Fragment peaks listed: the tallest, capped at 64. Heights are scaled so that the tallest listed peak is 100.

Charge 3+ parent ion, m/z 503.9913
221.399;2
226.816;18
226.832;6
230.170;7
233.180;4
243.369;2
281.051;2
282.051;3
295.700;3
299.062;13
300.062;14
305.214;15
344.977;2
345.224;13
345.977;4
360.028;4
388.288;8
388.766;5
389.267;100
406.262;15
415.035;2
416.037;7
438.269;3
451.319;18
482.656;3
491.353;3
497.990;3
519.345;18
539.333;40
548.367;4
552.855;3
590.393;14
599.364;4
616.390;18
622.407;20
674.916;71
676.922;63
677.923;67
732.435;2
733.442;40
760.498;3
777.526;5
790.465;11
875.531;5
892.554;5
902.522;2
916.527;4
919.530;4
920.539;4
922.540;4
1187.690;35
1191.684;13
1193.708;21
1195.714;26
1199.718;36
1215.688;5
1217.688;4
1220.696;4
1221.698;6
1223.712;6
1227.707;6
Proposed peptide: [+304.2071]-TLVDGIRK[+304.2071]
Estimated confidence: confident, 99%
Chemical formula: C55[13C]14H122N14[15N]4O18; Precursor error: -1.0 ppm; Share of listed intensity explained: 31%; Bond coverage: 6 of 7; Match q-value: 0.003
Peaks accounted for:
295.700,y2-NH3^2
305.214,whole tag
389.267,y4^2
406.262,b1
438.269,y5-NH3^2
451.319,y1
491.353,a2
497.990,parent-H2O^3
519.345,b2
552.855,y7^2
590.393,y2-NH3
733.442,b4
760.498,y4-NH3
777.526,y4
790.465,b5
875.531,y5-NH3
892.554,y5

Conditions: Enzyme used for proteolysis: trypsin. Instrument | Orbitrap Fusion Lumos.